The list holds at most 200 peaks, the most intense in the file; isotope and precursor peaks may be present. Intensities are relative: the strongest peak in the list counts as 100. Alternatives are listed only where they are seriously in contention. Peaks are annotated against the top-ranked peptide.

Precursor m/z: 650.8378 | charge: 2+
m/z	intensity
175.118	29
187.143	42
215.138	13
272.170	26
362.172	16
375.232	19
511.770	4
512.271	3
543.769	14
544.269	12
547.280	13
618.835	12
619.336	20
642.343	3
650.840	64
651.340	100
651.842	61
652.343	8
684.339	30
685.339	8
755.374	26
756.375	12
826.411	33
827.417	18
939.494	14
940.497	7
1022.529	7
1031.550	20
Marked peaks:
- 175.118: y1
- 375.232: y3
- 547.280: y5
- 684.339: y6
- 755.374: y7
- 826.411: y8
- 939.494: y9
- 543.769: y10²⁺
- 215.138: b2
- 362.172: b3
- 1022.529: y10-CH4SO
- 511.770: y10-CH4SO²⁺
- 187.143: a2
- 618.835: prec-CH4SO²⁺
- 512.271: y10-CH4SO²⁺ M+1
- 544.269: y10²⁺ M+1
- 685.339: y6 M+1
- 756.375: y7 M+1
- 827.417: y8 M+1
- 940.497: y9 M+1
First choice: TIM[Oxidation]IAAHGN[Deamidated]SLR
Match confidence: 99%
Formula: C54H93N17O18S; Calculated mass: 1299.6605 Da; Backbone bonds with an ion: 8 of 11; Observed mass: 1299.661 Da

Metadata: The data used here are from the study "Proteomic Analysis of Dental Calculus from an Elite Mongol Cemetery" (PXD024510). Shotgun palaeoproteomics of ancient human dental calculus from Mongol-era elite individuals in permafrost burials was used to detect dietary proteins, especially milk proteins from yak, horse, cattle and sheep/goat. Calculus from 11 adult individuals was analysed, one run per individual, with no experimental groups. Experimental condition: organism: Homo sapiens; material: dental calculus (archaeological); extract: SP3 protein extraction, trypsin digest. Digested with trypsin.